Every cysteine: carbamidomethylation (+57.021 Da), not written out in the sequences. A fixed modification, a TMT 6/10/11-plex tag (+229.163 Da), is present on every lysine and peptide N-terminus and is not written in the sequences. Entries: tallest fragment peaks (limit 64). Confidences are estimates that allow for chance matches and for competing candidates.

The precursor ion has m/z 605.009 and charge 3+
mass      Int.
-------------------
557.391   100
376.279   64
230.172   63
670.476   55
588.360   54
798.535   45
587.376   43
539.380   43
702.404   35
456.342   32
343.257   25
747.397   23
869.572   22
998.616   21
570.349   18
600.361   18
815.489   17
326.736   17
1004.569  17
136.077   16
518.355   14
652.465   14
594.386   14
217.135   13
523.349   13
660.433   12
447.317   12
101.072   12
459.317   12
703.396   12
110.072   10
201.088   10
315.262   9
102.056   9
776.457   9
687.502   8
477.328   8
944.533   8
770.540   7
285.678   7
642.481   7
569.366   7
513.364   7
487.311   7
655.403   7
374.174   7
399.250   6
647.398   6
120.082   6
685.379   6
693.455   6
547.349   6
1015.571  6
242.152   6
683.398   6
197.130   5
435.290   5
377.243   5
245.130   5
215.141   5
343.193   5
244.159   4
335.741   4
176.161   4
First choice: ALEGM(+15.99)PFEVAFK [90%]
Theoretical neutral mass: 1811.9897 Da
Backbone bonds with an ion: 6 of 11
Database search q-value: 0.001
Source protein: DUF4911 domain-containing protein (Dhaf_3557, B8FQB4)
Protein positions: 64-75
Protein's organism: Desulfitobacterium hafniense
Ions assigned: y1 at 376.279, y2 at 523.349, y3 at 594.386, y4 at 693.455, b4 at 600.361, b5 at 747.397, b5-64 at 683.398, imm(E) at 102.056, imm(F) at 120.082, cleaved tag at 230.172

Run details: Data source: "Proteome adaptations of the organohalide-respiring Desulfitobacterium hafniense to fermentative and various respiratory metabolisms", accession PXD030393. The sample was prepared from Desulfitobacterium hafniense DCB-2. Sample conditions: strain: DCB-2; material: cells; extract: OFF-Gel peptide fraction; fraction: 02. The proteins were cleaved with trypsin. Spectra were recorded on Orbitrap Fusion Lumos using HCD fragmentation.